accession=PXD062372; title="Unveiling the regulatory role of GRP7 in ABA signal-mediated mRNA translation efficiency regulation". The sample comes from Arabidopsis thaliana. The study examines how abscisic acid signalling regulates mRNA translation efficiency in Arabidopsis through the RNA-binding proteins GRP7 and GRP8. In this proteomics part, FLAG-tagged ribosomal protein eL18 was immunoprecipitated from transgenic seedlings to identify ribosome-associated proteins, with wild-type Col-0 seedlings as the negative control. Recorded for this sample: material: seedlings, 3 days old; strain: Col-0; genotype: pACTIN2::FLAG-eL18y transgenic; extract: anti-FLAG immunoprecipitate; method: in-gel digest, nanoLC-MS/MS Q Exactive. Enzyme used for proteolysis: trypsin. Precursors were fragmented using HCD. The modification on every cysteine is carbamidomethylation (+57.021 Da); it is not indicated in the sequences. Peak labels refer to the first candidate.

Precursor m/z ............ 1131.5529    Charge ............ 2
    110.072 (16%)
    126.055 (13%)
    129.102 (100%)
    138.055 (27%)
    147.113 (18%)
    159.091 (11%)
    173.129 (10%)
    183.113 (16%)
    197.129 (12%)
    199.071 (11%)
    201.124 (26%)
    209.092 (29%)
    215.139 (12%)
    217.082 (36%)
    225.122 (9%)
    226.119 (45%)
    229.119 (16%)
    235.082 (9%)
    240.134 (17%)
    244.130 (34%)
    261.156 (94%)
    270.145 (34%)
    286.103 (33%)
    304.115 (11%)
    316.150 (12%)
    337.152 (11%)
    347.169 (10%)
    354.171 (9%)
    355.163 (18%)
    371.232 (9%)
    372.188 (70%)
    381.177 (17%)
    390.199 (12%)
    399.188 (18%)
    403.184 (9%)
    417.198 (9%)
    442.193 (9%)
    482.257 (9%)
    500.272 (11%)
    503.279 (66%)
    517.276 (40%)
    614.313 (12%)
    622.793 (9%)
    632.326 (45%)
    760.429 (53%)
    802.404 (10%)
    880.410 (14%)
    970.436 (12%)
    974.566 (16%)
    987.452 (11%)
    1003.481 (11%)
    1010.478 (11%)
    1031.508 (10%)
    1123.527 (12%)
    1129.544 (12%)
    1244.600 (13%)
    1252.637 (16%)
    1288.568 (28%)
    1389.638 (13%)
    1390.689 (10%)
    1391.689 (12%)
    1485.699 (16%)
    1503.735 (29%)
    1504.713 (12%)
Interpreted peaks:
m/z 147.113: y1
m/z 261.156: y2
m/z 390.199: y3
m/z 503.279: y4
m/z 632.326: y5
m/z 760.429: y6
m/z 974.566: y8
m/z 1252.637: y10
m/z 1503.735: y12
m/z 1031.508: y17^2
m/z 201.124: b2
m/z 417.198: b4
m/z 1010.478: b9
m/z 1288.568: b11
m/z 880.410: b15^2
m/z 129.102: y1-H2O
m/z 244.130: y2-NH3
m/z 372.188: y3-H2O
m/z 614.313: y5-H2O
m/z 183.113: b2-H2O
m/z 270.145: b3-H2O
m/z 399.188: b4-H2O
m/z 173.129: a2
m/z 197.129: internal-TI-H2O
m/z 199.071: internal-SE-H2O
m/z 215.139: internal-TI
m/z 217.082: internal-SE
m/z 229.119: internal-EV
m/z 286.103: internal-SSE-H2O
m/z 304.115: internal-SSE
m/z 316.150: internal-SEV
m/z 371.232: internal-IKE
m/z 403.184: internal-SSEV
m/z 500.272: internal-KELE
m/z 110.072: imm(H)
m/z 159.091: imm(W)
Best candidate: LSSEVGWNHYDTIKELENK
Match confidence: near certain, 99%
Mods: none
Elemental formula: C100H152N26O34
Calculated mass: 2261.0964 Da
Mass error: -2.3 ppm
Bonds covered: 11 of 18
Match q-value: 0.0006
Taxon: Arabidopsis thaliana
Order not shown by the fragments: L1-S2, S3-E4, V5-W7, N8-H9, Y10-D11, T12-I13